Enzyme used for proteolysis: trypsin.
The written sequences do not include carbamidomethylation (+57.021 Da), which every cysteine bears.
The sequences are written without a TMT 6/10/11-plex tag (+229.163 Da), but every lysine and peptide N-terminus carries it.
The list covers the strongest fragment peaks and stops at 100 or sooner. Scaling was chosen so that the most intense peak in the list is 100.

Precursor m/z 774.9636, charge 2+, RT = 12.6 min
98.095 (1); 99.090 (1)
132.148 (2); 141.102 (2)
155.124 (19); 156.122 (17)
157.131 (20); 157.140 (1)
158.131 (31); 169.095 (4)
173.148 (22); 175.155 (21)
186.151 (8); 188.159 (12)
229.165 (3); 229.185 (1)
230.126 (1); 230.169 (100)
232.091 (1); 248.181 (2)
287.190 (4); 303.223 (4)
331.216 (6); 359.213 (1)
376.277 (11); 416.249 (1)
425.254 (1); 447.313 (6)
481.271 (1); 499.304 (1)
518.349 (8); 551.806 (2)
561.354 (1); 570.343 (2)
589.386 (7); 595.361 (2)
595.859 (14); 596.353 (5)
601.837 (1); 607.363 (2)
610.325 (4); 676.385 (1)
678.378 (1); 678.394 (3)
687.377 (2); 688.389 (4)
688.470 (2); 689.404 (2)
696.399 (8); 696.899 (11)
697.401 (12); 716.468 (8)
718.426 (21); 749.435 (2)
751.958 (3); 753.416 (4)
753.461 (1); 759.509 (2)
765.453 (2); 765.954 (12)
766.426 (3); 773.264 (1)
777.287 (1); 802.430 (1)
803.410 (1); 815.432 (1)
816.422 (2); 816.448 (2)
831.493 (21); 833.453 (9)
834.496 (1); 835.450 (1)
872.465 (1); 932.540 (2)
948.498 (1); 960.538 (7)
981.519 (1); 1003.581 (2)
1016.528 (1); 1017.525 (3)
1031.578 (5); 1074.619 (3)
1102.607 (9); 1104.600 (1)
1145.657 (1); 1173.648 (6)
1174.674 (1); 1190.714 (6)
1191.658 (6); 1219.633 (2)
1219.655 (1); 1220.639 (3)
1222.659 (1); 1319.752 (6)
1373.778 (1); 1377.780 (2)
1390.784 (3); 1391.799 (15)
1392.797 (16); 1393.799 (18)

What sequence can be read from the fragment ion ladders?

Precursor m/z 774.9636 at 2+ works out to 1547.913 Da neutral mass.

y series, read from the C-terminus, beginning at water plus a proton (19.018):
y1 376.277: +357.259 = K(+229.16)
y2 447.313: +71.036 = A
y3 518.349: +71.036 = A
y4 589.386: +71.037 = A
y5 718.426: +129.040 = E
y6 833.453: +115.027 = D
y7 1190.714: +357.261 = K(+229.16)
MH+ minus the last y ion: 358.21 = E with the terminal +229.16

The b-ion series, read from the N-terminus, with a start of 1.007 (one proton):
b1 359.213: +358.206 = E with the terminal +229.16
b2 716.468: +357.255 = K(+229.16)
b3 831.493: +115.025 = D
b4 960.538: +129.045 = E
b5 1031.578: +71.040 = A
b6 1102.607: +71.029 = A
b7 1173.648: +71.041 = A
Step from the last b ion to MH+ less water: 357.26 = K(+229.16)

The peptide EKDEAAAK is the match, with a theoretical mass of 1547.913 Da.

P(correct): 99%
Identified fragments:
m/z 230.169: cleaved tag
m/z 331.216: a(1)
m/z 359.213: b(1)
m/z 376.277: y(1)
m/z 447.313: y(2)
m/z 518.349: y(3)
m/z 551.806: b(6)(2+)
m/z 589.386: y(4)
m/z 595.859: y(7)(2+)
m/z 688.470: a(2)
m/z 716.468: b(2)
m/z 718.426: y(5)
m/z 765.954: p-18(2+)
m/z 815.432: y(6)-18
m/z 816.422: y(6)-17
m/z 831.493: b(3)
m/z 833.453: y(6)
m/z 932.540: a(4)
m/z 960.538: b(4)
m/z 1003.581: a(5)
m/z 1031.578: b(5)
m/z 1074.619: a(6)
m/z 1102.607: b(6)
m/z 1145.657: a(7)
m/z 1173.648: b(7)
m/z 1190.714: y(7)